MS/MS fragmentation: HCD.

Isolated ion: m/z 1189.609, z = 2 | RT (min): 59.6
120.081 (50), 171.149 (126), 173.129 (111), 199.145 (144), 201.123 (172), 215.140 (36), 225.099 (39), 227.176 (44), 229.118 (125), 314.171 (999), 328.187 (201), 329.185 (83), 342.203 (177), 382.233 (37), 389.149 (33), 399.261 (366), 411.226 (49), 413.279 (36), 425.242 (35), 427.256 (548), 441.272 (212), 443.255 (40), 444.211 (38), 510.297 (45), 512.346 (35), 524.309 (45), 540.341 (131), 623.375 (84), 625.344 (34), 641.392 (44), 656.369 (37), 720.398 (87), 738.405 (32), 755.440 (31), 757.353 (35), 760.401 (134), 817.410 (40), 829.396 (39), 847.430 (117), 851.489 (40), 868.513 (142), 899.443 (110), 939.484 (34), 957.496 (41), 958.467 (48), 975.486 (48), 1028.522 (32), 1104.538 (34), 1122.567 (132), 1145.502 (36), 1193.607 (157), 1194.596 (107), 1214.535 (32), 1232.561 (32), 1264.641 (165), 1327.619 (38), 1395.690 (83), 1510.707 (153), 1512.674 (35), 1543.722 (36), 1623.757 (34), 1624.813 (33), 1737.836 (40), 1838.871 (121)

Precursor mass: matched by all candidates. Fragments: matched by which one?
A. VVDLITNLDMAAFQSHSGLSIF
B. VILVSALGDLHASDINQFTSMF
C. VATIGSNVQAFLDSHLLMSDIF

Candidate A, VVDLITNLDMAAFQSHSGLSIF. Matched b and y ions per candidate: 18 for A, 3 for B and 2 for C.

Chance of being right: 0.99
Assignments:
120.081: imm F
171.149: a2
173.129: LS-CO internal
199.145: b2
201.123: LS internal
215.140: IT internal
225.099: SH internal
227.176: LI internal
229.118: DL internal
314.171: b3
328.187: VDL internal
329.185: ITN internal
342.203: DLI internal
389.149: DMAA internal
399.261: a4
427.256: b4
441.272: VDLI internal
443.255: DLIT internal
444.211: TNLD internal
512.346: a5
540.341: b5
623.375: b6-H2O
641.392: b6
738.405: b7-NH3
755.440: b7
760.401: y7
847.430: y8
851.489: b8-NH3
868.513: b8
957.496: y9-H2O
958.467: y9-NH3
975.486: y9
1104.538: y10-H2O
1122.567: y10
1193.607: y11
1264.641: y12
1395.690: y13
1510.707: y14
1623.757: y15
1737.836: y16
1838.871: y17